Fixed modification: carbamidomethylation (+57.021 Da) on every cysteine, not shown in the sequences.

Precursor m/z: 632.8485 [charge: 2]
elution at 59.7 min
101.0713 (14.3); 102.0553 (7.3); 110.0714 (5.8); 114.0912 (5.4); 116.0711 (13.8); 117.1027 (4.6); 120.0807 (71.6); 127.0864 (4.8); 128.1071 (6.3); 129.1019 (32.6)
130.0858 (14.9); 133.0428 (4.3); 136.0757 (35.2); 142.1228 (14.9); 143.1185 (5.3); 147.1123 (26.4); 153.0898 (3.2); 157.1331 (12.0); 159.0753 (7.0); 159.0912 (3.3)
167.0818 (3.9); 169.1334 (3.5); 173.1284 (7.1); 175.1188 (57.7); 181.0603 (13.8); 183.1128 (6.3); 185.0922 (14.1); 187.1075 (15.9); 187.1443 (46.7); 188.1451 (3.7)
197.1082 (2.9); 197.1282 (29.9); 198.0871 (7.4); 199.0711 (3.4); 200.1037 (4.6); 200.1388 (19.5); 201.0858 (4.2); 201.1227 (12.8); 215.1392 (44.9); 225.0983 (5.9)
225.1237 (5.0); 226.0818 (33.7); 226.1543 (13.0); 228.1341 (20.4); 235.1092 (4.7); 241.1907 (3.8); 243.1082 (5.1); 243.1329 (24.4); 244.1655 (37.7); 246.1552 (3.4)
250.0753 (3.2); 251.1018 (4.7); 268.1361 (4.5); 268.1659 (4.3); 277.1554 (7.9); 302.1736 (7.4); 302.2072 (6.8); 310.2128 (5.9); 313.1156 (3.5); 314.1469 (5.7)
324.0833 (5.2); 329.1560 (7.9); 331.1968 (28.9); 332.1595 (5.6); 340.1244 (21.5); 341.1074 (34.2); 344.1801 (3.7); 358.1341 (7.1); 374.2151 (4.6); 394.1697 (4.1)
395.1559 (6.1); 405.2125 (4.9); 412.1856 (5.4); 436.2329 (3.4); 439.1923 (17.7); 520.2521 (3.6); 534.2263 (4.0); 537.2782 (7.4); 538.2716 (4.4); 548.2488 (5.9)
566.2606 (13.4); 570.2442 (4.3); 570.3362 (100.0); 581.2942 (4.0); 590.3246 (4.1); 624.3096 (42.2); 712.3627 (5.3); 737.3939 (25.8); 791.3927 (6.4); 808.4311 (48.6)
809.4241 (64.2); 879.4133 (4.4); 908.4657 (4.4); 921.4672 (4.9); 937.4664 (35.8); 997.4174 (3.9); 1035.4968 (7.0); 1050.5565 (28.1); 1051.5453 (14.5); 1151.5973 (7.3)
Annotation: y1 +R 175.1188, y2 +A 246.1552, y3 +Q 374.2151, y4 +Y 537.2782, y5 +S 624.3096, y6 +L 737.3939, y7 +A 808.4311, y8 +E 937.4664, y9 +L 1050.5565, y10 +T 1151.5973, b2 +IT 215.1392, y4-NH3 520.2521, b2-H2O 197.1282, b3-H2O 310.2128, a2 187.1443, TLE internal 344.1801, Imm-Q 101.0713, Imm-E 102.0553, Imm-Y 136.0757
Best candidate: ITLEALSYQAR, very strong, 99%
Molecular formula: C56H93N15O18; Theoretical neutral mass: 1263.6823 Da; Error: +0.1 ppm; Explained intensity: 32%; Bonds covered: 10 of 10; Source protein: Uncharacterized protein (PHATRDRAFT_45332, B7FXB4); Stretches of unproven order: none

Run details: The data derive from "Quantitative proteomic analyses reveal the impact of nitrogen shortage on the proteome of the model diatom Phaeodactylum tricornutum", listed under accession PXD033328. Sample species: Phaeodactylum tricornutum. Proteolytic enzyme: trypsin. Spectra were recorded on Q Exactive HF using HCD fragmentation.